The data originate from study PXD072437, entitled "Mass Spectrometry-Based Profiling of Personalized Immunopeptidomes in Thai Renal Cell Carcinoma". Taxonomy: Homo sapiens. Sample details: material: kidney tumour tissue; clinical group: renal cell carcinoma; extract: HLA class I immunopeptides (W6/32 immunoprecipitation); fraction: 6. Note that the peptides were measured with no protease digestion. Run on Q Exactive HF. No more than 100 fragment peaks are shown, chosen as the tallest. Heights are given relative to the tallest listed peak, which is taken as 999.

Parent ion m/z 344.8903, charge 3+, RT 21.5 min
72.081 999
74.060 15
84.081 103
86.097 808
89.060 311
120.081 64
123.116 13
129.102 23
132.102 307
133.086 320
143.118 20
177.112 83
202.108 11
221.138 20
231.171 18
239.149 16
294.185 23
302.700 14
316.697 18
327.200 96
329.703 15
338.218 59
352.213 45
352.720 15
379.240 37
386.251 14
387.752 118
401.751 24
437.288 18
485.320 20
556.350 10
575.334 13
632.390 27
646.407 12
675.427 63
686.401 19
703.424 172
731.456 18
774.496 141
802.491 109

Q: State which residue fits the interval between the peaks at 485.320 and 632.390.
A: Gap of 147.070 observed, consistent with residue mass 147.068 for phenylalanine (F).

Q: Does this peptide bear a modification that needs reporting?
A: Negative.

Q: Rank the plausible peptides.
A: KTRVFAVVI
Conf.: 99%
Close rivals: none in contention

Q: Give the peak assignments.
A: imm(V) = 72.081, imm(T) = 74.060, imm(K-17) = 84.081, imm(L/I) = 86.097, imm(F) = 120.081, y1 = 132.102, y2 = 231.171, b5^2 = 316.697, b6^2 = 352.213, b3 = 386.251, b7^2 = 401.751, b4 = 485.320, b5 = 632.390, a6 = 675.427, b6-17 = 686.401, b6 = 703.424, a7 = 774.496, b7 = 802.491